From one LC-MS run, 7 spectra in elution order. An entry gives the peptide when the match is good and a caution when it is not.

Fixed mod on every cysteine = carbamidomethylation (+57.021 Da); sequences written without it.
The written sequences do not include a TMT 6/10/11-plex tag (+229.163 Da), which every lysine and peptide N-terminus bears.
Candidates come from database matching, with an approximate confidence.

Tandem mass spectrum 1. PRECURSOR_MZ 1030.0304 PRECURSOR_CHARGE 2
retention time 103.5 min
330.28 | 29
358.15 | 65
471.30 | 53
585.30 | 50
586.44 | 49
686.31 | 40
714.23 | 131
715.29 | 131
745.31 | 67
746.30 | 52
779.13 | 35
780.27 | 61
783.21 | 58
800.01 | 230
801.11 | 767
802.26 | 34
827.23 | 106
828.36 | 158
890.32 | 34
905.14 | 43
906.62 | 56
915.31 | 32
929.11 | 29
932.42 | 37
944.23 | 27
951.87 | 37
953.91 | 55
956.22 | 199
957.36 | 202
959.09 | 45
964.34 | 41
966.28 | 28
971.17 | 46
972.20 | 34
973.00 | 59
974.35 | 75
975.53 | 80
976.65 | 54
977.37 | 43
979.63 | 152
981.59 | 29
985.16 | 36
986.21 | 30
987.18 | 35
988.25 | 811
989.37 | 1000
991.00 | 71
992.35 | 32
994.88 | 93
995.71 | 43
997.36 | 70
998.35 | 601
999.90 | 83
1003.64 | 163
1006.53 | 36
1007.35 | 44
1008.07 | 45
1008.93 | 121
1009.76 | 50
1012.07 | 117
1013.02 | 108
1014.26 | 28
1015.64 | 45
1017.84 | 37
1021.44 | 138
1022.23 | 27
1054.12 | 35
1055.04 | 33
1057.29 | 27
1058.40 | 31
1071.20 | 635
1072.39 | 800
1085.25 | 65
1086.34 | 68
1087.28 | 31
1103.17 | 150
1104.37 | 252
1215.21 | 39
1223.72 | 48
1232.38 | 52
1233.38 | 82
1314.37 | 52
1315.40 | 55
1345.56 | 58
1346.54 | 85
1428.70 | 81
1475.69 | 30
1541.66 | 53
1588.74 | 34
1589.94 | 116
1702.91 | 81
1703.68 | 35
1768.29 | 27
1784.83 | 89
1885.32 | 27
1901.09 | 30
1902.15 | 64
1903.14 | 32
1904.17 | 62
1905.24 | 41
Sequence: QINELEN[Deamidated]GGEILNETR
Confidence: 0.90
Not ruled out: none close
Bonds covered: 7 of 15
Annotation: b1 358.15, b3 585.30, a4 686.31, b4 714.23, y6 745.31, b5 827.23, b6 956.22, y9-17 971.17, y9-17+i 972.20, y9 988.25, b7 1071.20, y10-18 1085.25, y10-17 1086.34, y10-17+i 1087.28, y10 1103.17, y11 1232.38, b10 1314.37, y12 1345.56

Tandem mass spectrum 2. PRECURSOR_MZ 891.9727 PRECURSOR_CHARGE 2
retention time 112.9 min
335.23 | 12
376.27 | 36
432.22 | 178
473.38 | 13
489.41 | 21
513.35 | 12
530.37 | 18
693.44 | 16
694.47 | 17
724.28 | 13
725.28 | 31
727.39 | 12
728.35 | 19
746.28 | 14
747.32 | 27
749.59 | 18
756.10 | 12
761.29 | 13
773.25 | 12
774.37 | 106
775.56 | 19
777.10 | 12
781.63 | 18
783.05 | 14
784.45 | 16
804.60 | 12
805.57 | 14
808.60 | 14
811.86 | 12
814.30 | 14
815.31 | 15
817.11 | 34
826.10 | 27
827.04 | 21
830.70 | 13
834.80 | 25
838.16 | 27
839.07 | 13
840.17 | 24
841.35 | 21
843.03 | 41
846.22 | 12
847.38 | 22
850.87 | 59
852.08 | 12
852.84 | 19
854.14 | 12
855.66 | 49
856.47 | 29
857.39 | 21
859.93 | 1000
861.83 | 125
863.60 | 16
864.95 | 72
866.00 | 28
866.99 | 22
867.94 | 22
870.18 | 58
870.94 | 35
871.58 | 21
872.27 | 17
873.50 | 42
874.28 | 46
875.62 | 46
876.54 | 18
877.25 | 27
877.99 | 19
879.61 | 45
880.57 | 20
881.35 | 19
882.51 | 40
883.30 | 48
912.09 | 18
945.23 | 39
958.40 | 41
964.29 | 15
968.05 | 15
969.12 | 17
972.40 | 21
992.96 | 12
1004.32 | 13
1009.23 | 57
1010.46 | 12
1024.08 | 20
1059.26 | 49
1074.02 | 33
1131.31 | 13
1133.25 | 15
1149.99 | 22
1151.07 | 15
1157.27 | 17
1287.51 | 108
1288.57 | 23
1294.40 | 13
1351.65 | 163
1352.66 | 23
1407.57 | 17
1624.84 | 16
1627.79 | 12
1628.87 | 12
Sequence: SN[Deamidated]SVEM[Oxidation]DWVLK
Confidence: 0.95
Not ruled out: none close
Bonds covered: 5 of 10
Annotation: y1 376.27, b2 432.22, y2 489.41, b5 747.32, y4 774.37, y4+i 775.56, y5-18 871.58, b6-17 877.25, y9 1351.65, y9+i 1352.66

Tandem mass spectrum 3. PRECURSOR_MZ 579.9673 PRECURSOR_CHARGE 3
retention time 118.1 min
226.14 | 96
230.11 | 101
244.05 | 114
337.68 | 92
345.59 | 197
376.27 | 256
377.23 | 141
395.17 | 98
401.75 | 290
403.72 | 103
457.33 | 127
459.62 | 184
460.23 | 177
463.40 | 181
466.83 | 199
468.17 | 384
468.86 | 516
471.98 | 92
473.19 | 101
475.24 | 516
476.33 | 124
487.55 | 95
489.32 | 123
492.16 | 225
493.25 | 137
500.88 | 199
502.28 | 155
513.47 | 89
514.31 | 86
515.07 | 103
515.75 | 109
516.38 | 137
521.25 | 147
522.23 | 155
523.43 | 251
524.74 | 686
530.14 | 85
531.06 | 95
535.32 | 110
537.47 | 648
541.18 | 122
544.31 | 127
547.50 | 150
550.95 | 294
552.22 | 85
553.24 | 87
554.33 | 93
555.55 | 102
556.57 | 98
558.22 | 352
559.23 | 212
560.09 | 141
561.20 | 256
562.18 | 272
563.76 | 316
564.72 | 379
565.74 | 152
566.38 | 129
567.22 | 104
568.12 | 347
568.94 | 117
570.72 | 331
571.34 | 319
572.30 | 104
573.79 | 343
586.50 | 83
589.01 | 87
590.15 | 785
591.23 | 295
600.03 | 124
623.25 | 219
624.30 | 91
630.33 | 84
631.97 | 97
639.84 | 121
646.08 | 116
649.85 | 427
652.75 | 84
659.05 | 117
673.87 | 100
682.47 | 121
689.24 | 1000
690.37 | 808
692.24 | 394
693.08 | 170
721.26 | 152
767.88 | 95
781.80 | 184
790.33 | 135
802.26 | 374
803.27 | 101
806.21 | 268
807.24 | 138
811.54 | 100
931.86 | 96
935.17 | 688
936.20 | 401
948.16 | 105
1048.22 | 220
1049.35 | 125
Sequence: NDDDIM[Oxidation]DPISK at M+1
Confidence: 0.95
Not ruled out: none close
Bonds covered: 5 of 10
Annotation: y1 376.27, b5(2+) 401.75, y6(2+) 468.17, b6(2+) 475.24, y7(2+) 524.74, parent-18(3+) 573.79, y9(2+) 639.84, b4 689.24, b5 802.26, b5+i 803.27, y6 935.17, y6+i 936.20

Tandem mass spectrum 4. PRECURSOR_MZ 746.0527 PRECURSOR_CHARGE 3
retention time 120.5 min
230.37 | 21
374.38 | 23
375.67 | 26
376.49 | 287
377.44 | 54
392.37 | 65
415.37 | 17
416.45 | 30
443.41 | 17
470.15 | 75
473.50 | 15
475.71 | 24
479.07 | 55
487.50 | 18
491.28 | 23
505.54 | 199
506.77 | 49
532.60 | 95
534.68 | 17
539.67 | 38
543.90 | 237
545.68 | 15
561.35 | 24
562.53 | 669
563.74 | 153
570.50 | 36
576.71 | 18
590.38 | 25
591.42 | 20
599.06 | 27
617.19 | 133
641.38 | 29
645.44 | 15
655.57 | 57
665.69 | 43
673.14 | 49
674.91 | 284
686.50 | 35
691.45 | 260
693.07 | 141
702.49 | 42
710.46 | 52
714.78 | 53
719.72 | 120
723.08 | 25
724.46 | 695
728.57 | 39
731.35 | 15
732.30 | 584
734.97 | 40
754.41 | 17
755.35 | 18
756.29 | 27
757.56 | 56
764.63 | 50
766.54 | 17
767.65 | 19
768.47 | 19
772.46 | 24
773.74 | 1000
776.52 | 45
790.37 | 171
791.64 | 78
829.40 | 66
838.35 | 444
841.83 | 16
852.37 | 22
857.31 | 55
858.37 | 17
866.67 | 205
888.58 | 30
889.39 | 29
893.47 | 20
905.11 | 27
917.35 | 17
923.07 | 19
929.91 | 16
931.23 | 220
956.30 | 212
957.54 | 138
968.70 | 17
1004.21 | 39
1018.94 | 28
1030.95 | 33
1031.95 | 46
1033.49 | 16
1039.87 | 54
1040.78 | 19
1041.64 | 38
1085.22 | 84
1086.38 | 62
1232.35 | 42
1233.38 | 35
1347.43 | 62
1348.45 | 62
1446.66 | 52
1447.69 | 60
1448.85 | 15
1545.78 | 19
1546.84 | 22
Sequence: SVGD[Dehydrated]GETVEFDVVEGEK
Confidence: 0.45
Not ruled out: SVGDGE[Dehydrated]TVEFDVVEGEK [0.20]; SVGDGET[Dehydrated]VEFDVVEGEK [0.15]; SVGDGETVE[Dehydrated]FDVVEGEK [0.05]; something else [0.15]
The fragments leave the site open.
Annotation (first sequence): y1 376.49, y1+i 377.44, b2 416.45, y2 505.54, y3 562.53, b4 570.50, b10(2+) 617.19, y4 691.45, y11-18(2+) or y11-17(2+) 732.30, b6 756.29, y5-18 772.46, b13(2+) 773.74, y5 790.37, b14(2+) 838.35, b15(2+) 866.67, b16(2+) 931.23, b8 956.30, b12 1446.66, b13 1545.78, b13+i 1546.84

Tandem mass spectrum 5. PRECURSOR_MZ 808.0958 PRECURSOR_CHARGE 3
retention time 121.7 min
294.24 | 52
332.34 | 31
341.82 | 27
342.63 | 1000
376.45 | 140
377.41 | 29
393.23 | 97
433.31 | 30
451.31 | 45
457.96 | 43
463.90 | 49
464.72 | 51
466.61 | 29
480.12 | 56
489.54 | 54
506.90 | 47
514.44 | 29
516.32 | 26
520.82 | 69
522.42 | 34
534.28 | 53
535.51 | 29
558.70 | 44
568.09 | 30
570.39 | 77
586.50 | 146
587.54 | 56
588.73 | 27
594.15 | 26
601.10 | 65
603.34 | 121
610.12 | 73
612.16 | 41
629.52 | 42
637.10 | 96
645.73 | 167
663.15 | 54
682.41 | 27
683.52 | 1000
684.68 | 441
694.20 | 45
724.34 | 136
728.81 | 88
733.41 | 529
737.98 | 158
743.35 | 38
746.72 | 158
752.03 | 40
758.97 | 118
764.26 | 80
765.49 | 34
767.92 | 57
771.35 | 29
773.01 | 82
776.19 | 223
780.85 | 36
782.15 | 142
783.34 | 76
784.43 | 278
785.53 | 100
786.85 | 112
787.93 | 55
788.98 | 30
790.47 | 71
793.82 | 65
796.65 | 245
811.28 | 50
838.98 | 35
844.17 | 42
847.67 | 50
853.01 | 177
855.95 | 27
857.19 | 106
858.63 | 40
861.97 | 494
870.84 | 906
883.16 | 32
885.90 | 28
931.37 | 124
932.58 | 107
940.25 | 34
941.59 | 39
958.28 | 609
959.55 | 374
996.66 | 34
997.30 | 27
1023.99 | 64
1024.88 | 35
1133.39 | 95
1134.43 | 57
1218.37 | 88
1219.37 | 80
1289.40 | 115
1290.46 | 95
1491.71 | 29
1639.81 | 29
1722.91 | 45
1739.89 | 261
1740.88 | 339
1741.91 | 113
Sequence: GNIDNNTPYAN[Deamidated]SFTPPIK
Confidence: 0.70
Not ruled out: GNIDNN[Deamidated]TPYANSFTPPIK [0.20]
The fragments leave the site open.
Annotation (first sequence): y4(2+) 342.63, y1 376.45, y1+i 377.41, y5(2+) 393.23, y2 489.54, b3 514.44, y3 586.50, y3+i 587.54, y9(2+) 603.34, b4 629.52, b10(2+) 645.73, y4 683.52, y4+i 684.68, y11-17(2+) or y11-18(2+) 724.34, b5 743.35, b12(2+) 746.72, y5 784.43, y5+i 785.53, b6 857.19, b14(2+) 870.84, y6 931.37, b7 958.28, b17(2+) 1023.99, y8 1133.39, y8+i 1134.43, b9 1218.37, b9+i 1219.37, b10 1289.40, b10+i 1290.46, b12 1491.71, b14 1739.89, b14+i 1740.88

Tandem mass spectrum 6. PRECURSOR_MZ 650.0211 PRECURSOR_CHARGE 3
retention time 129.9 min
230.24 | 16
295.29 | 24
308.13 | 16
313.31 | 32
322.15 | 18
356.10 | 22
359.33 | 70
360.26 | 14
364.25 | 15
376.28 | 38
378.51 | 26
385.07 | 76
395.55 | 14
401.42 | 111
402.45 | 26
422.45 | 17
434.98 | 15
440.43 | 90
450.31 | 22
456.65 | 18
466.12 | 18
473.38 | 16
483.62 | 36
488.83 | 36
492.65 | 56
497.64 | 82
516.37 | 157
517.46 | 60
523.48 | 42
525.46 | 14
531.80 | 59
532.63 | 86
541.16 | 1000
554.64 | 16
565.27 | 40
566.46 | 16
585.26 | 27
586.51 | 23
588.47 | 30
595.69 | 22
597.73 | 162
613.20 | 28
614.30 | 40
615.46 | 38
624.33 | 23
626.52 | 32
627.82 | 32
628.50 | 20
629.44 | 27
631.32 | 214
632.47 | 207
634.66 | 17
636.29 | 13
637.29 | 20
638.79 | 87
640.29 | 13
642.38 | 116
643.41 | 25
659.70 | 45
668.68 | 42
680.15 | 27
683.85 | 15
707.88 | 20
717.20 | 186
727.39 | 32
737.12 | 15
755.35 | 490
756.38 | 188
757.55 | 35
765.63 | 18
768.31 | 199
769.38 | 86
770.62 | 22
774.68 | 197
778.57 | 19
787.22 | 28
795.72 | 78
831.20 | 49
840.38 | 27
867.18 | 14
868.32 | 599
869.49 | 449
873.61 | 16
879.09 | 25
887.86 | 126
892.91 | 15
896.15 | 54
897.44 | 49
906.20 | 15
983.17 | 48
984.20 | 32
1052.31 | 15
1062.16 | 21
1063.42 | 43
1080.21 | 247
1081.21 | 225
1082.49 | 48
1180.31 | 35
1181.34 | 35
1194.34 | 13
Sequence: EPWLLPSQHN[Deamidated]DIIR
Confidence: 0.99
Not ruled out: none close
Bonds covered: 9 of 13
Annotation: b1 359.33, b1+i 360.26, y3 401.42, y3+i 402.45, y4 516.37, y4+i 517.46, y9(2+) 541.16, y10(2+) 597.73, b3-18 624.33, y5 631.32, b3 642.38, b3+i 643.41, b10(2+) 717.20, b4 755.35, b4+i 756.38, y6 768.31, y6+i 769.38, b11(2+) 774.68, b5 868.32, b13(2+) 887.86

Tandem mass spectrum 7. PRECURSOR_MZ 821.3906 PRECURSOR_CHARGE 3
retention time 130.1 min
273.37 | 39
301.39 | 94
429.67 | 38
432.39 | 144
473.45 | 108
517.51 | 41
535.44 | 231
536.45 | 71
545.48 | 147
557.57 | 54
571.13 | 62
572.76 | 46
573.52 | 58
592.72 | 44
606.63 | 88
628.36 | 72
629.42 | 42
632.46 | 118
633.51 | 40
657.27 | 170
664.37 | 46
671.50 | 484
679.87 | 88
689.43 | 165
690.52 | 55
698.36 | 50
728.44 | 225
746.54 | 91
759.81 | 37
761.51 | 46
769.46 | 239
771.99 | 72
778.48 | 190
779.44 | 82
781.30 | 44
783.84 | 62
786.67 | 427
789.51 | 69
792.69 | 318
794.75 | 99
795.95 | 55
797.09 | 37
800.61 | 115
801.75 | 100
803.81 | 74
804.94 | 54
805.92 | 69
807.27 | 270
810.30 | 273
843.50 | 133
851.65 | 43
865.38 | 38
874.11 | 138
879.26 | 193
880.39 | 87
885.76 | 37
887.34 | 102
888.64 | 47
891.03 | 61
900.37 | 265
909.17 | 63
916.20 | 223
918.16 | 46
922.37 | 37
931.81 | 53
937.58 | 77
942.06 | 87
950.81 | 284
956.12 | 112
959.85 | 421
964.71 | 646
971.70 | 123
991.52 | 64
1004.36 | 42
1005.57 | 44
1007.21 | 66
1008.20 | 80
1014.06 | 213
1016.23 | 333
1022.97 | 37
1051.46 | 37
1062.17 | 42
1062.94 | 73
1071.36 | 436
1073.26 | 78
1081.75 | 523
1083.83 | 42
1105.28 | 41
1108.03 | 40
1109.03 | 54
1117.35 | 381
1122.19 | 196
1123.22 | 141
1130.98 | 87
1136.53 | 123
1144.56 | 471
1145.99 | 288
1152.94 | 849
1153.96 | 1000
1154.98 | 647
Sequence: AMLSGPGQFAENETNEVNFR + a sodium ion in place of a proton (+21.982 Da) (site open)
Confidence: 0.90
Not ruled out: none close
Annotation: b1 301.39, b2 432.39, y4 535.44, y4+i 536.45, b3 545.48, b4 632.46, b4+i 633.51, y5 664.37, b5-18 671.50, b5 689.43, b5+i 690.52, y12(2+) 746.54, y6 778.48, y6+i 779.44, b6 786.67, b13(2+) 792.69, y13(2+) 810.30, b7 843.50, y15(2+) 887.34, b15(2+) 900.37, y16(2+) 916.20, y17(2+) 959.85, b16(2+) 964.71, b8 971.70, b17(2+) 1014.06, y18(2+) 1016.23, b18(2+) 1071.36, y19(2+) 1081.75, y9 1144.56

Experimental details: Sample source (organism): Homo sapiens. Experimental condition: run type: fraction series; material: hiPSC-derived pancreatic endocrine cells and adult pancreatic islets (mixed in TMT pool); extract: basic pH reversed-phase peptide fraction. Digest: trypsin. The peptide ions were fragmented by CID; the mass spectrometer was Orbitrap Fusion. The fragment scans are low resolution (about ±0.5 m/z).